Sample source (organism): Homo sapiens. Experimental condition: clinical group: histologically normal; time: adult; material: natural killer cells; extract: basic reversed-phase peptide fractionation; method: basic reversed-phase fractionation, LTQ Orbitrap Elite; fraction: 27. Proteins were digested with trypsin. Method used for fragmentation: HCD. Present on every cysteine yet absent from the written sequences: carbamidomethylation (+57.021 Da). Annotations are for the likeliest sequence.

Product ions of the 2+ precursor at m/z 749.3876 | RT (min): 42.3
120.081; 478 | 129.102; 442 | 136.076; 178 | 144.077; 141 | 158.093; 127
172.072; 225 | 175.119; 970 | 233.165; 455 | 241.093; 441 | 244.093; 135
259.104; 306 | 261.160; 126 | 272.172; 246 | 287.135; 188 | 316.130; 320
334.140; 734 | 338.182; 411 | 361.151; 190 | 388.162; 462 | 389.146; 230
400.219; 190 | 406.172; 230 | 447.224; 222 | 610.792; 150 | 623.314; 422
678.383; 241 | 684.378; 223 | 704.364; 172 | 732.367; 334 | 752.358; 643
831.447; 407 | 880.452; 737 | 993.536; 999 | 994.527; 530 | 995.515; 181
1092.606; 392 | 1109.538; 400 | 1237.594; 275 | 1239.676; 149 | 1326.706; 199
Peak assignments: 175.119 is y1 +R; 338.182 is y2 +Y; 623.314 is y5 +GVE; 752.358 is y6 +E; 880.452 is y7 +K; 993.536 is y8 +L; 1092.606 is y9 +V; 1239.676 is y10 +F; 1326.706 is y11 +S; 172.072 is b1 +(+43.01)-Q; 259.104 is b2 +S; 406.172 is b3 +F; 158.093 is y1-NH3; 241.093 is b2-H2O; 388.162 is b3-H2O; 389.146 is b3-NH3; 144.077 is a1; 120.081 is imm F; 136.076 is imm Y
Peptide candidates:
- (+43.01)-QSFVLKEGVEYR - 99%
Modified residues: carbamylation on the N-terminus
Theoretical neutral mass: 1496.7623 Da
Error: -1.1 ppm
Explained intensity: 56%
Cleavages seen: 9 of 11
Species: Homo sapiens
Measured neutral mass: 1496.761 Da
Order not shown by the fragments: G8-E10